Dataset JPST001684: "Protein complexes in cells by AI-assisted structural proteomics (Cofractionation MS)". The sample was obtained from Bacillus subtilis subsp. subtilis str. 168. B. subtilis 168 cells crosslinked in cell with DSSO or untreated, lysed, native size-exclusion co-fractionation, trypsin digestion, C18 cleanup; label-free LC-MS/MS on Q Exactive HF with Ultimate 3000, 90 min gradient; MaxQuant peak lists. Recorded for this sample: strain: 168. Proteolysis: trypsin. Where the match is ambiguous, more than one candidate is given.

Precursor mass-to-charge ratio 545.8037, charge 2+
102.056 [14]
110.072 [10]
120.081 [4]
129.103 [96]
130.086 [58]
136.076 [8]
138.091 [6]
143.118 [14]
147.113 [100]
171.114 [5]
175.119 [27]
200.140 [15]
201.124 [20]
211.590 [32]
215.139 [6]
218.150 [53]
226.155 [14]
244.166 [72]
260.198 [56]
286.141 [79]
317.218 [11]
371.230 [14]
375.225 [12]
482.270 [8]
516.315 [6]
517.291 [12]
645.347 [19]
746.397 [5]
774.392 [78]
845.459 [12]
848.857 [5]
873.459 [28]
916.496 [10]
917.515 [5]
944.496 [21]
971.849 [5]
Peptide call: NRVFQEVAK
Certainty: 0.99
Alternatives: none found
Modified residues: none
Molecular formula: C48H79N15O14
Precursor mass error: -0.2 ppm
Bond coverage: 5 of 8
Organism: Bacillus subtilis
Residues the ladder does not order: N1-F4
Labelled peaks: {"y1 +K": 147.113, "y2 +A": 218.150, "y3 +V": 317.218, "b4": 517.291, "b5 +Q": 645.347, "b6 +E": 774.392, "b7 +V": 873.459, "b8 +A": 944.496, "y1-H2O": 129.103, "y1-NH3": 130.086, "y2-H2O": 200.140, "y2-NH3": 201.124, "a6": 746.397, "a7": 845.459, "a8": 916.496, "internal VA-CO": 143.118, "internal VA": 171.114, "Imm-E": 102.056, "Imm-F": 120.081}